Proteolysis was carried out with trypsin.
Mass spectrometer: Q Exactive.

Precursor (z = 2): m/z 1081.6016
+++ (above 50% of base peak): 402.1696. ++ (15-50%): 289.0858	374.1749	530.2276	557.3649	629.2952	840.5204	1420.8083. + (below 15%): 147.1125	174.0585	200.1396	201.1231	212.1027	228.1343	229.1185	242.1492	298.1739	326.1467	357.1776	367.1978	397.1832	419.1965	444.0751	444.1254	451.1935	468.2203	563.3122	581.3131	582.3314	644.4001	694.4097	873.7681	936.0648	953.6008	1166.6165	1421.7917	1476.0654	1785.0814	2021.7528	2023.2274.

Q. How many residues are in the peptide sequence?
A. Length: 20 residues.

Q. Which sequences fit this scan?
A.
1. (ac)-MDIQVIPNNAALPVSPTVIK [0.99]

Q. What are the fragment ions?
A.
* 147.11 = y_1
* 174.06 = b_1
* 200.14 = int QV-CO
* 201.12 = int TV
* 212.10 = int PN
* 228.13 = int QV
* 229.12 = int DI
* 242.15 = int IQ
* 289.09 = b_2
* 298.17 = int PTV
* 326.15 = int PNN
* 357.18 = int DIQ
* 374.17 = a_3
* 397.18 = int PNNA
* 402.17 = b_3
* 468.22 = int PNNAA
* 530.23 = b_4
* 557.36 = y_5
* 629.30 = b_5
* 644.40 = y_6
* 840.52 = y_8
* 953.60 = y_9
* 1420.81 = y_14

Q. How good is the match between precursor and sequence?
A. The error is +3.2 ppm, given a calculated m/z of 1081.5981.